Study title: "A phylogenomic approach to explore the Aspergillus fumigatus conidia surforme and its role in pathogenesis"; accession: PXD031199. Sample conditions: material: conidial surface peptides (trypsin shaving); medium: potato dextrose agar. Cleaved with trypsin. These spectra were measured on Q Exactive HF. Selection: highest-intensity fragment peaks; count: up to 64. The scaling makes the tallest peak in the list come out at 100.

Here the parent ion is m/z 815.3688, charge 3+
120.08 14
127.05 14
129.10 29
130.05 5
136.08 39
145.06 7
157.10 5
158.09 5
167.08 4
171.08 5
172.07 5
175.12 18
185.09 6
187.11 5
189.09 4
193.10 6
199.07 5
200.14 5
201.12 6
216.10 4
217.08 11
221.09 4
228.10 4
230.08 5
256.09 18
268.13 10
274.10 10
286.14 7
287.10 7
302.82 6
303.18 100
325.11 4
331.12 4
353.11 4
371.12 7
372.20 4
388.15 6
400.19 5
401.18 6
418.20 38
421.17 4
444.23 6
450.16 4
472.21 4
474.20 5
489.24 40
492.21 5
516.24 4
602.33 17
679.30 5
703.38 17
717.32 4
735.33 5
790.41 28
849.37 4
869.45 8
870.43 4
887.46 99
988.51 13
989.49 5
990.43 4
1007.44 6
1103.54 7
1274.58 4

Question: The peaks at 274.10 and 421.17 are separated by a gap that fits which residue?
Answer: The residue mass of phenylalanine (F) is 147.07, which matches the gap of 147.07.

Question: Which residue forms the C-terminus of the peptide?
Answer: Arginine, written R.

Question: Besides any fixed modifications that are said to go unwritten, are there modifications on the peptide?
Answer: Yes, specifically deamidation on N21.

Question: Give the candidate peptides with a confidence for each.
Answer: GSEFAKDNTGYGNDTPSTLAN[Deamidated]GAR
Estimated confidence: 98%

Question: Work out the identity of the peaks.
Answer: 120.08 is immonium F; 127.05 is b2-H2O; 136.08 is immonium Y; 145.06 is b2; 157.10 is internal PS-CO; 158.09 is y1-NH3; 167.08 is internal PS-H2O; 171.08 is internal ST-H2O; 172.07 is internal GN; 175.12 is y1; 185.09 is internal PS; 189.09 is internal ST; 193.10 is internal GY-CO; 199.07 is internal SE-H2O; 200.14 is internal AK; 216.10 is internal NT; 217.08 is internal SE; 221.09 is internal GY; 230.08 is internal DN; 256.09 is b3-H2O; 268.13 is internal TPS-H2O; 274.10 is b3; 286.14 is internal TPS; 287.10 is internal GND; 303.18 is y3; 331.12 is internal DNT; 388.15 is internal DNTG; 400.19 is y4-H2O; 401.18 is y4-NH3; 418.20 is y4; 421.17 is b4; 444.23 is y9++; 450.16 is internal YGND; 472.21 is y5-NH3; 474.20 is b5-H2O; 489.24 is y5; 492.21 is b5; 602.33 is y6; 703.38 is y7; 717.32 is b7-H2O; 735.33 is b7; 790.41 is y8; 849.37 is b8; 869.45 is y9-H2O; 870.43 is y9-NH3; 887.46 is y9; 988.51 is y10; 1007.44 is b10; 1103.54 is y11